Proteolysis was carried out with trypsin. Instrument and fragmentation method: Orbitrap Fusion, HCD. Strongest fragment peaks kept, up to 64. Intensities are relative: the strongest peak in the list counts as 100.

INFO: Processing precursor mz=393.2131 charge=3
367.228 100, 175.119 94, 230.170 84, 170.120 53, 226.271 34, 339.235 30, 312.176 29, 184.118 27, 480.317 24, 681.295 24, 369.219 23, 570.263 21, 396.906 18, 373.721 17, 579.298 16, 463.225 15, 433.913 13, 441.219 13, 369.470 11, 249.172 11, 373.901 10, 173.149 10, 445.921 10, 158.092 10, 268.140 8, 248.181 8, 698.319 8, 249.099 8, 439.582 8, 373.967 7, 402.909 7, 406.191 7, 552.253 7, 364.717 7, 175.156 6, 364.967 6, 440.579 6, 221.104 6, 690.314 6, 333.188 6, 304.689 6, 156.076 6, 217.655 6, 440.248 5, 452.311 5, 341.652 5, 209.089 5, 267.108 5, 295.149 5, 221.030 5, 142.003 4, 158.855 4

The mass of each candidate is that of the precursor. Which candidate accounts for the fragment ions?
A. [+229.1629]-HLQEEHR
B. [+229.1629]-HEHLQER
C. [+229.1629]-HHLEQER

A, [+229.1629]-HLQEEHR.

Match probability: 99%
Assignments: y1 at 175.119 | y2 at 312.176 | y3 at 441.219 | y4 at 570.263 | y5 at 698.319 | b1 at 367.228 | b1++ at 184.118 | b2 at 480.317 | b3++ at 304.689 | y1-NH3 at 158.092 | y2-NH3 at 295.149 | y4-H2O at 552.253 | y5-NH3 at 681.295 | a1 at 339.235 | a2 at 452.311 | internal-EH-H2O at 249.099 | internal-EH at 267.108 | whole tag at 230.170